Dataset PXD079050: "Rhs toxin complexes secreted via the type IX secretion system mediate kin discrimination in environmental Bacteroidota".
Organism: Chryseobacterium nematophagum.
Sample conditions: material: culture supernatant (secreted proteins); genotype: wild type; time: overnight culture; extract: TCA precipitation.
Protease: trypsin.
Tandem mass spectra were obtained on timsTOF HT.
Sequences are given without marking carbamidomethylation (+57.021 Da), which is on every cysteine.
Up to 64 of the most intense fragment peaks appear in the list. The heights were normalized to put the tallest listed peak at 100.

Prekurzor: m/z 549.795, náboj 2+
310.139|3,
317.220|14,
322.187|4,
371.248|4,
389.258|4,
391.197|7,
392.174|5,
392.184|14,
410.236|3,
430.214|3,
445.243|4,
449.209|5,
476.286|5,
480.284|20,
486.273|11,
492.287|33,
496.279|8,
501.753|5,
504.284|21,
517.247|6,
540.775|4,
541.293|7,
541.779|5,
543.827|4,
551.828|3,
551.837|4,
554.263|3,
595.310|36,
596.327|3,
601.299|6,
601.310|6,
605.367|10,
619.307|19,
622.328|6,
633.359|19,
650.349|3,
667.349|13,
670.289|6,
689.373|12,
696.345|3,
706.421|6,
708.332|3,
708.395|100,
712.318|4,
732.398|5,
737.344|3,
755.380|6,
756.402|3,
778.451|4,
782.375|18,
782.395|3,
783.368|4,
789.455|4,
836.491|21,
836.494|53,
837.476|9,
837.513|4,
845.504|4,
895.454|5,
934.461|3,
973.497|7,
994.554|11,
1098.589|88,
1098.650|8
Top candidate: DFKLDYIGK
Assignment confidence: firm, 99%
PTMs: none
Calculated monoisotopic mass: 1097.5757 Da
Backbone bonds with an ion: 7 of 8
Protein: Hypoxanthine phosphoribosyltransferase (D1631_14705, A0A3M7LBB7)
Location: 142-150
Species: Chryseobacterium nematophagum
Neutral mass: 1097.575 Da
Order not fixed by the main ion series: G8-K9
Labelled peaks:
317.220 → y3 +IGK
480.284 → y4 +Y
595.310 → y5 +D
708.395 → y6 +L
836.491 → y7 +K
492.287 → y8 2+ +F
391.197 → b3 +DFK
504.284 → b4 +L
619.307 → b5 +D
782.375 → b6 +Y
895.454 → b7 +I
410.236 → y7-NH3 2+
486.273 → b4-H2O
601.299 → b5-H2O
934.461 → b8-H2O
476.286 → a4
1098.589 → prec
389.258 → internal-FKL
392.184 → internal-LDY